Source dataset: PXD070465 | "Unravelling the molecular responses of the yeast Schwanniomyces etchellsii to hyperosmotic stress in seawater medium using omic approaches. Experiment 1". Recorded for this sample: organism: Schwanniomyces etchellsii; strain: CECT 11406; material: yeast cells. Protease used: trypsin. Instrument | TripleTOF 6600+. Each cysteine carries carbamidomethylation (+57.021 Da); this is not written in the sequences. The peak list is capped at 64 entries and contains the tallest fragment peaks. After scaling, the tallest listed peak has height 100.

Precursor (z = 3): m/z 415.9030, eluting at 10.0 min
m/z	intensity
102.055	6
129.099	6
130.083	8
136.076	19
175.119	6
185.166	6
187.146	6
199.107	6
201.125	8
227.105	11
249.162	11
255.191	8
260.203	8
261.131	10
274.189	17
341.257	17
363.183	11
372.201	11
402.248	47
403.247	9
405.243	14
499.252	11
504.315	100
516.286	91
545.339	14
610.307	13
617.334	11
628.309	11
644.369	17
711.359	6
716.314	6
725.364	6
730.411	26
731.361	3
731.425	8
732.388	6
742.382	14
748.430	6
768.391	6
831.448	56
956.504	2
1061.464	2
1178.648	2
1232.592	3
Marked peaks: y1 +R = 175.119; y2 +V = 274.189; y4 +GA = 402.248; y5 +N = 516.286; y7 +PE = 742.382; b3 +KLV = 341.257; b4 +Y = 504.315; b6 +PE = 730.411; y6-NH3 = 628.309; y7-NH3 = 725.364; y7-NH3++ = 363.183; imm(E) = 102.055; imm(Y) = 136.076
Best candidate: KLVYPENGAVR - 99%
Mods: none
Elemental formula: C56H92N16O16
Calculated mass: 1244.6877 Da
Precursor neutral mass: 1244.687 Da